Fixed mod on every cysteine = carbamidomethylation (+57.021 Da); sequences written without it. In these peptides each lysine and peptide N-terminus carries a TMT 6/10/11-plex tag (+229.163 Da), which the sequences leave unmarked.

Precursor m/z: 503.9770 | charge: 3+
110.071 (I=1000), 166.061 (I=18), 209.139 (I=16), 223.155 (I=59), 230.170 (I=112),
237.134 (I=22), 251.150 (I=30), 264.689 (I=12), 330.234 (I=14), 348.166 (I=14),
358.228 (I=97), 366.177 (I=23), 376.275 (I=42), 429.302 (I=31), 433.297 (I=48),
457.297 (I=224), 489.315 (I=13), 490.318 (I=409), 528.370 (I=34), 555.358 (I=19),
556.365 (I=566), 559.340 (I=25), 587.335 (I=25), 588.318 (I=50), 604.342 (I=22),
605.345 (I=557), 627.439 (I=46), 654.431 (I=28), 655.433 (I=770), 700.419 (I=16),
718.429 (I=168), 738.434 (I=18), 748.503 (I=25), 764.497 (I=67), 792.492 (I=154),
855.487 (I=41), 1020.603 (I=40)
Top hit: QVVVHIN[+0.9840]GGK (secure)
Modifications: deamidation on N7 | Chemical formula: C62[13C]8H118N16[15N]2O18 | Cleavages seen: 9 of 9 | From protein: Small ribosomal subunit protein bS1 (rpsA, Q99U14) | Species: Staphylococcus aureus | Residues whose order the peaks leave open: none
Fragment ions:
110.07: imm. H
655.43: b(4)
556.37: b(3)
605.35: y(4)
490.32: y(3)
457.30: b(2)
718.43: y(5)
792.49: b(5)
230.17: intact tag
358.23: b(1)
764.50: a(5)
223.16: HI-CO internal
588.32: y(4)-NH3
433.30: y(2)
627.44: a(4)
376.28: y(1)
855.49: y(6)
1020.60: b(7)
528.37: a(3)
429.30: a(2)
251.15: HI internal
587.34: y(4)-H2O
366.18: HIN[+0.9840] internal
237.13: VH internal
209.14: VH-CO internal
330.23: a(1)

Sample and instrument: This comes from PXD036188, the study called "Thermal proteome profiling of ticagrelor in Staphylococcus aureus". The sample originates from Staphylococcus aureus. Cells or lysate treated with ticagrelor doses, heated across a temperature range; soluble protein collected, processed by modified SP3, trypsin-digested, TMT-labelled, analysed by shotgun LC-MS/MS on a Q Exactive Orbitrap. Conditions of this sample: tmt mix: ticagrelor doses and temperatures (2D thermal proteome profiling). The digestion used trypsin. Note that the instrument was Q Exactive.